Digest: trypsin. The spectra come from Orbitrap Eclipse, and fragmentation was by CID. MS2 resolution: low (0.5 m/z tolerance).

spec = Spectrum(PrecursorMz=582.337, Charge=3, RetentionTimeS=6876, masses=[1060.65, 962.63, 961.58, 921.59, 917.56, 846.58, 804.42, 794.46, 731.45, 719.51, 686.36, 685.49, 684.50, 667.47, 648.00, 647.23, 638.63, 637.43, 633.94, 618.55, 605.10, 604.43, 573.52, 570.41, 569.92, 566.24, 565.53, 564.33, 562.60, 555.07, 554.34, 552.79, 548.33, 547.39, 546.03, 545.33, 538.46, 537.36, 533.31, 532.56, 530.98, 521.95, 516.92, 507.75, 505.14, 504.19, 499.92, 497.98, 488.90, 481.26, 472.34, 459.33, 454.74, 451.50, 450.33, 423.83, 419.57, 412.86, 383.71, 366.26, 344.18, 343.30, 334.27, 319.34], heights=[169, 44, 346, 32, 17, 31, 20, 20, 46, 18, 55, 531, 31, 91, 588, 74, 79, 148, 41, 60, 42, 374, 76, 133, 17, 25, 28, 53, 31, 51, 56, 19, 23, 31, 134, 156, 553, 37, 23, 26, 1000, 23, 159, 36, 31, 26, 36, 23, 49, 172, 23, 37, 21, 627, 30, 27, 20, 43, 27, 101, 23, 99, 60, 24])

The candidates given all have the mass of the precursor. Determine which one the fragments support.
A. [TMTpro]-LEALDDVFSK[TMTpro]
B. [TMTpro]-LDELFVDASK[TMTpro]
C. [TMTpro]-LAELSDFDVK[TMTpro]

[TMTpro]-LEALDDVFSK[TMTpro], option A. Matching b and y ions: 13 for A, 3 for B and 6 for C.

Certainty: 0.99
Fragment ions: 530.98 b7 2+; 451.50 y1; 648.00 b9 2+; 538.46 y2; 685.49 y3; 604.43 b8 2+; 961.58 b6; 481.26 b6 2+; 1060.65 b7; 366.26 b4 2+; 343.30 y3 2+; 667.47 y3-H2O; 618.55 b3; 686.36 y3 iso1; 731.45 b4; 962.63 b6 iso1; 547.39 b2; 846.58 b5; 450.33 y5 2+; 423.83 b5 2+